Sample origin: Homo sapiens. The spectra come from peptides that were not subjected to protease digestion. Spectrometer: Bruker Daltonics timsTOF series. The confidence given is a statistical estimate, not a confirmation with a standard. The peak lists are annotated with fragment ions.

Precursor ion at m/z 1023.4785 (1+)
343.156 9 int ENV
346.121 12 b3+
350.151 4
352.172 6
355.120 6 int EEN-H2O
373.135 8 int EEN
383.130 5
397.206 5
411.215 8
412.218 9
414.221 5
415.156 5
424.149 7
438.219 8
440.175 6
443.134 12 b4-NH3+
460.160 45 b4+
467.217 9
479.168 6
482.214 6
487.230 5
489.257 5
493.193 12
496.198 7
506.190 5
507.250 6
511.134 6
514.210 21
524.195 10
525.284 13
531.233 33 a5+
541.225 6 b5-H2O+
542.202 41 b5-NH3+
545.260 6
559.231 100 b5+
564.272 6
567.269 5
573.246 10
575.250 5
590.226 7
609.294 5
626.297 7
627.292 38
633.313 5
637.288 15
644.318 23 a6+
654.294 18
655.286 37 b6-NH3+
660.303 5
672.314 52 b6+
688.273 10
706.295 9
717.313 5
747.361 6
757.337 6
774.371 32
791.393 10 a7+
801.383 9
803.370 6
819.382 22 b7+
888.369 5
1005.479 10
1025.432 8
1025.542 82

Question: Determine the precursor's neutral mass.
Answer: The neutral mass is 1022.471 Da, from (m/z − 1.00728) × 1.

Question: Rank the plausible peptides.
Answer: SEENVLFW
ID confidence: high, 99%

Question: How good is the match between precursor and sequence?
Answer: A theoretical m/z of 1023.4782 puts the error at +0.3 ppm.

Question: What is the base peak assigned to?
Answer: Ion: b5+. m/z: 559.231. Corresponds to the first 5 residues (SEENV), charge 1+.